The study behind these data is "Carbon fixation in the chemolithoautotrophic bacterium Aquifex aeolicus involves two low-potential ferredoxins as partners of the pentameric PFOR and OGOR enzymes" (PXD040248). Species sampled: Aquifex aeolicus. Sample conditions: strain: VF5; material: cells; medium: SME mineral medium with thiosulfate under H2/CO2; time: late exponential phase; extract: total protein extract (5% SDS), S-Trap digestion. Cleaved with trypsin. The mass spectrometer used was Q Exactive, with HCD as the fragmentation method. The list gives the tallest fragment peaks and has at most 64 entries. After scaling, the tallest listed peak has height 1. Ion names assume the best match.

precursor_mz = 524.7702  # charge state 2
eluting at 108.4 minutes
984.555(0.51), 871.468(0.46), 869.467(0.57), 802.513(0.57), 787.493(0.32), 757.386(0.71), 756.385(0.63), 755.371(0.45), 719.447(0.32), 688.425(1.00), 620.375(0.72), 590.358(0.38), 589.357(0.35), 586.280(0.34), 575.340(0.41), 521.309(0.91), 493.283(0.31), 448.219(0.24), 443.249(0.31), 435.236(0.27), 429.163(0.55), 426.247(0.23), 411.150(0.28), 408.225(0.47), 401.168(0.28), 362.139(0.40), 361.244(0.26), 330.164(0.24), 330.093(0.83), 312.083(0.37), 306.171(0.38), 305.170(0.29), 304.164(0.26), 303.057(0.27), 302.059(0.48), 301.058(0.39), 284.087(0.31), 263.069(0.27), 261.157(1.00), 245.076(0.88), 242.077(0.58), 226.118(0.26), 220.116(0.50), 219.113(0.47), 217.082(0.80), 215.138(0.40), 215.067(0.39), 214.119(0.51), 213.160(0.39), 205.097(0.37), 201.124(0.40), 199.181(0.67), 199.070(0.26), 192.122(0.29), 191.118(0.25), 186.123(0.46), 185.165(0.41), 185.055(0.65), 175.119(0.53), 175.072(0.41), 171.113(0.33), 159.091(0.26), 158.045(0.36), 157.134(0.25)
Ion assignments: [(261.157, "y2 +NK"), (408.225, "y3 +F"), (521.309, "y4 +L"), (620.375, "y5 +V"), (719.447, "y6 +V"), (158.045, "b1 +[Formyl]-E"), (215.067, "b2 +G"), (330.093, "b3 +D"), (429.163, "b4 +V"), (312.083, "b3-H2O"), (411.150, "b4-H2O"), (401.168, "a4")]
Candidates, best first:
1. [Formyl]-EGDVVLFNK (confidence 80%)
Measured neutral mass: 1047.526 Da